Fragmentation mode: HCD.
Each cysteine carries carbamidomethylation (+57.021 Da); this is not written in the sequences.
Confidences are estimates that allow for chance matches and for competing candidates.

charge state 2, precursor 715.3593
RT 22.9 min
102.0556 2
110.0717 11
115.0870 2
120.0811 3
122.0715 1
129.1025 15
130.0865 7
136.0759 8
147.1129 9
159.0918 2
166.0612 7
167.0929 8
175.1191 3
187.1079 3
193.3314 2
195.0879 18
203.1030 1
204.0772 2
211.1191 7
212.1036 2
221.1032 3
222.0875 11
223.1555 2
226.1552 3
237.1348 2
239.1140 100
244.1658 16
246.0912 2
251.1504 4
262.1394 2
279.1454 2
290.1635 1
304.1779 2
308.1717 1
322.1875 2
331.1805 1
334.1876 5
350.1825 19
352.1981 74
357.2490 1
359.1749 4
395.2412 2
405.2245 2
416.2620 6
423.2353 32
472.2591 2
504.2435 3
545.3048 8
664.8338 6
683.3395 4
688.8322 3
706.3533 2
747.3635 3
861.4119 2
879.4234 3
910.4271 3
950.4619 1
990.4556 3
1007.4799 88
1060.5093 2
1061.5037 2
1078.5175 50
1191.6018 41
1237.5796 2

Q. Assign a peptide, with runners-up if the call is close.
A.
1) THLAPYSDELRQ (99%)

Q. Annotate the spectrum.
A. 102.0556 imm. E; 110.0717 imm. H; 136.0759 imm. Y; 211.1191 a2; 221.1032 b2-H2O; 223.1555 int(HL-CO); 239.1140 b2; 251.1504 int(HL); 322.1875 int(HLA); 334.1876 b3-H2O; 352.1981 b3; 395.2412 a4; 405.2245 b4-H2O; 416.2620 y3; 423.2353 b4; 504.2435 y8(2+); 545.3048 y4; 664.8338 y11(2+); 706.3533 parent-H2O(2+); 747.3635 y6; 910.4271 y7; 990.4556 y8-NH3; 1007.4799 y8; 1060.5093 y9-H2O; 1061.5037 y9-H2O+i; 1078.5175 y9; 1191.6018 y10